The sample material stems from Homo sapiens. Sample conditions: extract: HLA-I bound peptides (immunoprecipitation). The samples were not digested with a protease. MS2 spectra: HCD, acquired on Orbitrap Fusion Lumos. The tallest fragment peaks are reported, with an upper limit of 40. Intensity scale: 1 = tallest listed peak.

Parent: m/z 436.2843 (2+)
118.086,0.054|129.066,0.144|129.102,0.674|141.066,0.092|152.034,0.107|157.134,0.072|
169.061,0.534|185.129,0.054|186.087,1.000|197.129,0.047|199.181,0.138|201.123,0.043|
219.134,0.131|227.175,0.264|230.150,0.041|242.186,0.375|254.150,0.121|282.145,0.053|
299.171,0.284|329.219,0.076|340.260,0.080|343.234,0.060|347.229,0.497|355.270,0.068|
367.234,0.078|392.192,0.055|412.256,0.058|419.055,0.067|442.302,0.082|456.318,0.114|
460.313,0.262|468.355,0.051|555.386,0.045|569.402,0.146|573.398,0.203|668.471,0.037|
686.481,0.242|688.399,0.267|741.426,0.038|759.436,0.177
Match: GQLLIKTV (prob. 99%)
PTMs: none | Calculated mass: 870.5539 Da | Share of listed intensity explained: 69% | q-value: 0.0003 | Protein: Nucleoporin NUP188 (NUP188, Q5SRE5) | Residues: 807-814 | Measured neutral mass: 870.554 Da | Order taken from the database: G1-Q2
Ions assigned: y1 at 118.086 | b2-NH3 at 169.061 | b2 at 186.087 | int. LL-CO at 199.181 | y2-H2O at 201.123 | y2 at 219.134 | int. LL at 227.175 | int. KT at 230.150 | int. IK at 242.186 | b3-NH3 at 282.145 | b3 at 299.171 | y3-H2O at 329.219 | int. LLI at 340.260 | int. IKT at 343.234 | y3 at 347.229 | int. LIK at 355.270 | b4 at 412.256 | y4-H2O at 442.302 | int. LIKT at 456.318 | y4 at 460.313 | int. LLIK at 468.355 | y5-H2O at 555.386 | y5 at 573.398 | y6-H2O at 668.471 | y6 at 686.481